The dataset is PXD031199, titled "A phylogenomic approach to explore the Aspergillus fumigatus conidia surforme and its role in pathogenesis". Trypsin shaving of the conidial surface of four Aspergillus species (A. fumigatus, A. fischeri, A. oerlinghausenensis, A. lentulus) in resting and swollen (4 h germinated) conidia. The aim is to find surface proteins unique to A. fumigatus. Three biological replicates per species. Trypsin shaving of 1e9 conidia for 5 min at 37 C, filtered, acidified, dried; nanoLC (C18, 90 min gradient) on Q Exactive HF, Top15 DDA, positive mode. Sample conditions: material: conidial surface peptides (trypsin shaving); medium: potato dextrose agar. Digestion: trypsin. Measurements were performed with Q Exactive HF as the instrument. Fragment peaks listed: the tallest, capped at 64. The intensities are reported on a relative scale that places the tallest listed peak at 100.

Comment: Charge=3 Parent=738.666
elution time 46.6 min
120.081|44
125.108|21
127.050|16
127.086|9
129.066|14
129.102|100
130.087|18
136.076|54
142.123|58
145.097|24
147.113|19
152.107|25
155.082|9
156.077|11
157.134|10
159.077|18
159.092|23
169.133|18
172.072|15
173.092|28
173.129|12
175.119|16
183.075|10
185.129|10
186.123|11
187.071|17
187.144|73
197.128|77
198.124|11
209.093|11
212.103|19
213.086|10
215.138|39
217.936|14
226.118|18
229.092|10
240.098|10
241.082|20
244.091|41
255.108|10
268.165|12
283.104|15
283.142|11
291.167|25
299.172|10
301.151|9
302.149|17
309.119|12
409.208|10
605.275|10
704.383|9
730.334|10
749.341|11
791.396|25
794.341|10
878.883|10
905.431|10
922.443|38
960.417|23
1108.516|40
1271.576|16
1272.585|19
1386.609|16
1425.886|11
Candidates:
  LTAGDAGNGADYWMSRQEGSK 0.99
Modified residues: none
Share of listed intensity explained: 50%
Cleavages seen: 10 of 20
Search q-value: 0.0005
Cleavage: one end was not made by the enzyme
Order not shown by the fragments: L1-T2, A3-D5, A6-A10, R16-E18, G19-S20
Ion assignments:
147.113,y1
291.167,y3
704.383,y6
791.396,y7
922.443,y8
1108.516,y9
1271.576,y10
1386.609,y11
878.883,y16²⁺
215.138,b2
129.102,y1-H2O
130.087,y1-NH3
905.431,y8-NH3
197.128,b2-H2O
268.165,b3-H2O
187.144,a2
229.092,internal GNG
244.091,internal AGD
136.076,imm Y
159.092,imm W
1272.585,y10 13C